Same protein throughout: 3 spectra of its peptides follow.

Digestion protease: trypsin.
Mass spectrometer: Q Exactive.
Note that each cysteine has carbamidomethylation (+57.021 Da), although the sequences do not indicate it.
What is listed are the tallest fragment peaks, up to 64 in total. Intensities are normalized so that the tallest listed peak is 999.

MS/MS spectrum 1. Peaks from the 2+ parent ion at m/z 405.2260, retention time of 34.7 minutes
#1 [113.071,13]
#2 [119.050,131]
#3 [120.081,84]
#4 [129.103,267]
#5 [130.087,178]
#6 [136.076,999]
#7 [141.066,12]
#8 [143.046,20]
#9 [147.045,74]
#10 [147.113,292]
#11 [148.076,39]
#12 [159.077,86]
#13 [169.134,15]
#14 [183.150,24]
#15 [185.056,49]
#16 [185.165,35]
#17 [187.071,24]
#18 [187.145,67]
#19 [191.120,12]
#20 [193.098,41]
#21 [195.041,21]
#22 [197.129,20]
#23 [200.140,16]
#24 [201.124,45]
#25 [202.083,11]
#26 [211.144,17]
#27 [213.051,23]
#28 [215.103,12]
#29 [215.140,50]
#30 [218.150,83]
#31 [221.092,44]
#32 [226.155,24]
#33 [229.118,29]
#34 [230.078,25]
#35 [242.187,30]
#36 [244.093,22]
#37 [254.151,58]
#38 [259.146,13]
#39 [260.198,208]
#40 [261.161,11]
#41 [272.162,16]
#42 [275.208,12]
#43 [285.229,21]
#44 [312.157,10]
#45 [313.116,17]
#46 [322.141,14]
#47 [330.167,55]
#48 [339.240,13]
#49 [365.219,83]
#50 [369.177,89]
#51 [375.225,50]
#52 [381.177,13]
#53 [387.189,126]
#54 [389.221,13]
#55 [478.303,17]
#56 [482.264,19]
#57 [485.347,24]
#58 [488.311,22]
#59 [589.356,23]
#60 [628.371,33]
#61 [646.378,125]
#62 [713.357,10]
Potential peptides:
1) YGTLDIK [very strong]
Peaks accounted for: 147.11: y1, 260.20: y2, 375.23: y3, 488.31: y4, 589.36: y5, 646.38: y6, 221.09: b2, 322.14: b3, 129.10: y1-H2O, 130.09: y1-NH3, 242.19: y2-H2O, 628.37: y6-H2O, 193.10: a2, 141.07: int. GT-H2O, 159.08: int. GT, 187.15: int. TL-CO, 197.13: int. TL-H2O, 201.12: int. LD-CO, 215.14: int. TL, 229.12: int. LD, 254.15: int. GTL-H2O, 272.16: int. GTL, 312.16: int. TLD-H2O, 330.17: int. TLD, 387.19: int. GTLD, 136.08: Imm-Y

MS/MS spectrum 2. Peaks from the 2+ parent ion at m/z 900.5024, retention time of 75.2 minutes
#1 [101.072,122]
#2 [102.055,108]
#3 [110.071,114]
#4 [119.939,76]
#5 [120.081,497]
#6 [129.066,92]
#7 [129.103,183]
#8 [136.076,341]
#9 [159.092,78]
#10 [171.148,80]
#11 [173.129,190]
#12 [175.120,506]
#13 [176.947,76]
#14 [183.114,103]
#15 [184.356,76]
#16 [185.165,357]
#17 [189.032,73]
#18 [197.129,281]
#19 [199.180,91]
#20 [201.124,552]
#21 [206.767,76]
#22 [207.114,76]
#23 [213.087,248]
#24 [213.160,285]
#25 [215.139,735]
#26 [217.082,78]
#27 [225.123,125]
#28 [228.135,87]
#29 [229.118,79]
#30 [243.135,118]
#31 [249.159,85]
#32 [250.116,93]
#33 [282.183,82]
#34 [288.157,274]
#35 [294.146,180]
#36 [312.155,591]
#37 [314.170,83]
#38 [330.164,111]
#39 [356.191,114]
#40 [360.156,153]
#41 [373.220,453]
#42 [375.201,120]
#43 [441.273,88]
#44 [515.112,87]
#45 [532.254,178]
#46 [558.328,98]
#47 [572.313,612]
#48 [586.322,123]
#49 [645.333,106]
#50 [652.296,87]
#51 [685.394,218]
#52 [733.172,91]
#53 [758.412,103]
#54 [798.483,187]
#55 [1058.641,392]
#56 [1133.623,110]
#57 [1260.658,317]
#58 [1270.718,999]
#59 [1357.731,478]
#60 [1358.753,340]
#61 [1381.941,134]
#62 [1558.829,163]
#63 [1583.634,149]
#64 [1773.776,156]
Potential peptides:
1) EISLSPDFLLIAQPTR [very strong]
Peaks accounted for: 175.12: y1, 373.22: y3, 572.31: y5, 685.39: y6, 798.48: y7, 1058.64: y9, 1270.72: y11, 1357.73: y12, 243.14: b2, 330.16: b3, 356.19: y3-NH3, 225.12: b2-H2O, 312.16: b3-H2O, 102.06: a1, 215.14: a2, 173.13: int. IS-CO, 183.11: int. IS-H2O, 201.12: int. IS, 213.09: int. PD, 288.16: int. SLS, 360.16: int. PDF, 586.32: int. PDFLL, 101.07: Imm-Q, 120.08: Imm-F

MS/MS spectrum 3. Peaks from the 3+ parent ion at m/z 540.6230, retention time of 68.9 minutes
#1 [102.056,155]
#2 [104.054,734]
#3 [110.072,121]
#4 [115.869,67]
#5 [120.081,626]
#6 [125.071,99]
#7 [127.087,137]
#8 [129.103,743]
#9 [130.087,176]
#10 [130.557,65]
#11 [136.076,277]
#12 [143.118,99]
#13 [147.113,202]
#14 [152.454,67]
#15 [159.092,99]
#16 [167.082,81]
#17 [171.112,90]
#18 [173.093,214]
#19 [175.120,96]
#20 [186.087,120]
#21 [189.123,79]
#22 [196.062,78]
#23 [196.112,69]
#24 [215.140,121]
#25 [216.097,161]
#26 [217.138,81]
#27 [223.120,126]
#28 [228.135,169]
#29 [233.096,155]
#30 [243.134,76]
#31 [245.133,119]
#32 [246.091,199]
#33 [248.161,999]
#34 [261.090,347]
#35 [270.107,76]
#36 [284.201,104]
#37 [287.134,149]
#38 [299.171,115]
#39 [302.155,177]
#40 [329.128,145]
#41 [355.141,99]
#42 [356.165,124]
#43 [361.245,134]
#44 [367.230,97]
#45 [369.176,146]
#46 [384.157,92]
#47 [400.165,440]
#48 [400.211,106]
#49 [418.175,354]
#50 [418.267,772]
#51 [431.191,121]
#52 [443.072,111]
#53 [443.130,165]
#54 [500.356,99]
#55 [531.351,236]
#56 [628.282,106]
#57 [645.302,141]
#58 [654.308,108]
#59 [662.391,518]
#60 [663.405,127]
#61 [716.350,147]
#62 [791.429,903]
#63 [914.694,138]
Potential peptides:
1) MNTAINAIEMLGITK [very strong]
Peaks accounted for: 147.11: y1, 248.16: y2, 361.25: y3, 418.27: y4, 531.35: y5, 662.39: y6, 791.43: y7, 246.09: b2, 418.18: b4, 645.30: b6, 129.10: y1-H2O, 130.09: y1-NH3, 329.13: b3-H2O, 400.17: b4-H2O, 628.28: b6-NH3, 143.12: int. LG-CO, 171.11: int. LG, 173.09: int. TA, 186.09: int. NA, 215.14: int. IT, 216.10: int. NT, 217.14: int. ML-CO, 228.14: int. IN, 233.10: int. EM-CO, 243.13: int. IE, 245.13: int. ML, 261.09: int. EM, 287.13: int. NTA, 299.17: int. AIN, 302.16: int. MLG, 102.06: Imm-E, 104.05: Imm-M

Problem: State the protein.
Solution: ABC transporter ATP-binding protein (yufO, A0A0B7GZ56, Treponema phagedenis).

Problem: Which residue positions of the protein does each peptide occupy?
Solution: MNTAINAIEMLGITK (1-15), YGTLDIK (113-119), EISLSPDFLLIAQPTR (422-437).

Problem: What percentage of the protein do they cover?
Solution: Of 511 residues, they cover 38 (7%).